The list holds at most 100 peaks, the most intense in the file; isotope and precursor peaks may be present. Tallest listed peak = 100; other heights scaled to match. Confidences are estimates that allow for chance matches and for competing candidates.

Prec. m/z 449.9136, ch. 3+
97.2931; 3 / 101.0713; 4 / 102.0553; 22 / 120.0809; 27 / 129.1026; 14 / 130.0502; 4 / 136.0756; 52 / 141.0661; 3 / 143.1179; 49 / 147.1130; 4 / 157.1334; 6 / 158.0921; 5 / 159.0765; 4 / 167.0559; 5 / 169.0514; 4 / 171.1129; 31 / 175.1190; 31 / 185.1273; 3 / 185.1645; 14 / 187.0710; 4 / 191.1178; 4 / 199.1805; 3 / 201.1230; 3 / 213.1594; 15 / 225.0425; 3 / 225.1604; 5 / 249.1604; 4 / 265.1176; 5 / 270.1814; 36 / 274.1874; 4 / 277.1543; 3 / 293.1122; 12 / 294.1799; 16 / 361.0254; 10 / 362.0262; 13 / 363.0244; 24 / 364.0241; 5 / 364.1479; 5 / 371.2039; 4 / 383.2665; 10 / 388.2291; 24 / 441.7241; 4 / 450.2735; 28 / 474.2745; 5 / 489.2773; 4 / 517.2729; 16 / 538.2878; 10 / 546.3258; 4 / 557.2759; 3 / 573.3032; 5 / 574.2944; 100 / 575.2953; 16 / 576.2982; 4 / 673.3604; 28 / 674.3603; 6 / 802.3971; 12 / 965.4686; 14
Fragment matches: 175.1190 y1 +R, 274.1874 y2 +V, 388.2291 y3 +N, 517.2729 y4 +E, 574.2944 y5 +G, 673.3604 y6 +V, 965.4686 y8 +YE, 171.1129 b2 +AV, 270.1814 b3 +V, 383.2665 b4 +L, 546.3258 b5 +Y, 158.0921 y1-NH3, 371.2039 y3-NH3, 143.1179 a2, 159.0765 GE-CO internal, 185.1645 VL-CO internal, 187.0710 GE internal, 213.1594 VL internal, 249.1604 LY-CO internal, 265.1176 YE-CO internal, 277.1543 LY internal, 293.1122 YE internal, 102.0553 immonium E, 136.0756 immonium Y, 575.2953 y5 isotope, 576.2982 y5 2nd isotope, 674.3603 y6 isotope
Hits:
1) AVVLYEVGENVR (0.99)
Elemental formula: C60H98N16O19
Theoretical neutral mass: 1346.7194 Da
Matched intensity: 69%
Bond coverage: 10 of 11
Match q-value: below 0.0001
From protein: Transcription termination/antitermination protein NusG (nusG, A0A0H3CCY8)
Observed mass: 1346.719 Da
Order not shown by the fragments: A1-V2

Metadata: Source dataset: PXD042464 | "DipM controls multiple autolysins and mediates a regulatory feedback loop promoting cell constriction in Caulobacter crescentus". The sample was prepared from Caulobacter vibrioides. Recorded for this sample: strain: NA1000 derivative; material: cells; extract: anti-FLAG co-immunoprecipitation after formaldehyde crosslinking. Digestion: trypsin. Spectra from Q Exactive Plus, fragmentation method HCD.